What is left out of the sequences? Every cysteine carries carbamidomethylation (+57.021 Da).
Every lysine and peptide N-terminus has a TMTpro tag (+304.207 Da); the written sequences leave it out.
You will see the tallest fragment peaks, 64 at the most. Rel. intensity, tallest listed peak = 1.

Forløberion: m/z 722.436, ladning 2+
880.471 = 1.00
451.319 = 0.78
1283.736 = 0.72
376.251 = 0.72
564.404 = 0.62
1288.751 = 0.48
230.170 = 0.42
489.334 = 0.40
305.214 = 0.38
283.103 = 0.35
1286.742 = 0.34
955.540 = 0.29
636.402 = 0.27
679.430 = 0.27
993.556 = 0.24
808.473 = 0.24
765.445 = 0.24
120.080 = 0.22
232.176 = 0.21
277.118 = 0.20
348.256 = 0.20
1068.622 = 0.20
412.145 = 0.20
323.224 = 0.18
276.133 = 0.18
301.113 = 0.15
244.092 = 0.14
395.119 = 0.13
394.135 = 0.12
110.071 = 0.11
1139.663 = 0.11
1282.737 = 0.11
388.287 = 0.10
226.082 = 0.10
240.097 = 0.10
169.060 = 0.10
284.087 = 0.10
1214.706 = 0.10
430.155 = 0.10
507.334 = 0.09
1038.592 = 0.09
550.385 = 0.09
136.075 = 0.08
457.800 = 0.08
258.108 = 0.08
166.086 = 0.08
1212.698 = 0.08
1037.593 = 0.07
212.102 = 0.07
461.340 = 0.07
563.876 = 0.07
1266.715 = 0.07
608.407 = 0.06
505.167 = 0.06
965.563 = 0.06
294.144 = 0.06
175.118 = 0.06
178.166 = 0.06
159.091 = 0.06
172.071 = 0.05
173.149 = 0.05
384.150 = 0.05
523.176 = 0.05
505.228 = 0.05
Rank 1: ALFQ[Deamidated]DIK
How sure: 0.99
Mods: deamidation on Q4
Bonds covered: 6 of 6
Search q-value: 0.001
Organism: Homo sapiens
Measured neutral mass: 1442.857 Da
Labelled peaks: y1 at 451.319, y2 at 564.404, y3 at 679.430, y4 at 808.473, y5 at 955.540, y6 at 1068.622, b1 at 376.251, b2 at 489.334, b3 at 636.402, b4 at 765.445, b5 at 880.471, b6 at 993.556, a1 at 348.256, a2 at 461.340, a3 at 608.407, a6 at 965.563, int. FQ[Deamidated] at 277.118, int. LFQ[Deamidated]D at 505.228, immonium F at 120.080, tag ion at 305.214

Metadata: Derived from Homo sapiens. The peptides result from digestion with trypsin. The fragmentation method was HCD, and the measurements were made on Orbitrap Exploris 480.